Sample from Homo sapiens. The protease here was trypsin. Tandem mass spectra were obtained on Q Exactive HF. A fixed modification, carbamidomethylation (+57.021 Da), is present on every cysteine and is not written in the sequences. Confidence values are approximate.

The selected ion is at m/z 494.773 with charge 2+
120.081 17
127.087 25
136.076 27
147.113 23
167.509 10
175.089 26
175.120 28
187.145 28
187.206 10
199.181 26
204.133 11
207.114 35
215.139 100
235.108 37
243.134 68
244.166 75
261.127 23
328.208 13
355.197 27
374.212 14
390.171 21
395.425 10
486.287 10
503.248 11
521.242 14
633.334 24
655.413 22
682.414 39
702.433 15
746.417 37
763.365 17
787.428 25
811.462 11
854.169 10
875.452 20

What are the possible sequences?
LEIM[+15.9949]LEPK
Confidence in the match: very high
Alternative assignments: none in contention

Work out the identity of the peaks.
[(147.11, "y1+"), (215.14, "a2+"), (243.13, "b2+"), (244.17, "y2+"), (261.13, "internal-IM[+15.9949]"), (355.20, "y3-H2O+"), (374.21, "internal-IM[+15.9949]L"), (390.17, "internal-EIM[+15.9949]"), (486.29, "y4+"), (503.25, "b4+"), (633.33, "y5+"), (682.41, "y6-CH4SO+"), (746.42, "y6+"), (875.45, "y7+")]

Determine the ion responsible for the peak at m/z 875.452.
m/z 875.452 is labelled y7+, which refers to the last 7 residues (EIMLEPK), charge 1+.

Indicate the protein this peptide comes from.
Sodium-dependent neutral amino acid transporter B(0)AT2 (SLC6A15, Q9H2J7), residues 290 to 297.

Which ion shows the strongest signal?
The peak at m/z 215.139 is the ion a2+, which here means the first 2 residues (LE), charge 1+, minus CO.